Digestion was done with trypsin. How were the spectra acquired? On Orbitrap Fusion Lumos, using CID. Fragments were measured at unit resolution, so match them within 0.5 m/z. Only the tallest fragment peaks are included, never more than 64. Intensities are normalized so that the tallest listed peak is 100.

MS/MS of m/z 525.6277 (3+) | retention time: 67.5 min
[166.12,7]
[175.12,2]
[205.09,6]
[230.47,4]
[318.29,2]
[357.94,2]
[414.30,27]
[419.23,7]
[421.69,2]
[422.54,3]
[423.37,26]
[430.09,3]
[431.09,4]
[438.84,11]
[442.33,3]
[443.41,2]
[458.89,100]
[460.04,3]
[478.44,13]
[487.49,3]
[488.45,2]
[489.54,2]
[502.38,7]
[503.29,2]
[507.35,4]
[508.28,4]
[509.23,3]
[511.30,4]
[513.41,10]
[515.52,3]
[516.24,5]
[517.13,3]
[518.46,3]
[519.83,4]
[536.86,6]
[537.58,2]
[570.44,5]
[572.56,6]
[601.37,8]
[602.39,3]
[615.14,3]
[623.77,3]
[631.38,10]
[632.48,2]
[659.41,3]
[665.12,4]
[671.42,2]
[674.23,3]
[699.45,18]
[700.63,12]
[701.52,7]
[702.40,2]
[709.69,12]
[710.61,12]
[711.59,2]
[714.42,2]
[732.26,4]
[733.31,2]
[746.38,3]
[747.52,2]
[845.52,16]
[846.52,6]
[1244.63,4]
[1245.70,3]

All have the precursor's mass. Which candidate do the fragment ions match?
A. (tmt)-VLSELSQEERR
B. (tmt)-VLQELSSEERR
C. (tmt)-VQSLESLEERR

It's B: (tmt)-VLQELSSEERR. Match counts for b and y ions: 9 for A, 12 for B and 9 for C.

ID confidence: very high, 99%
Assigned peaks:
m/z 175.12: y1
m/z 166.12: y2^2
m/z 438.84: y7^2
m/z 623.77: y10^2
m/z 570.44: b3
m/z 699.45: b4
m/z 1244.63: b9
m/z 414.30: a2
m/z 1245.70: b9 isotope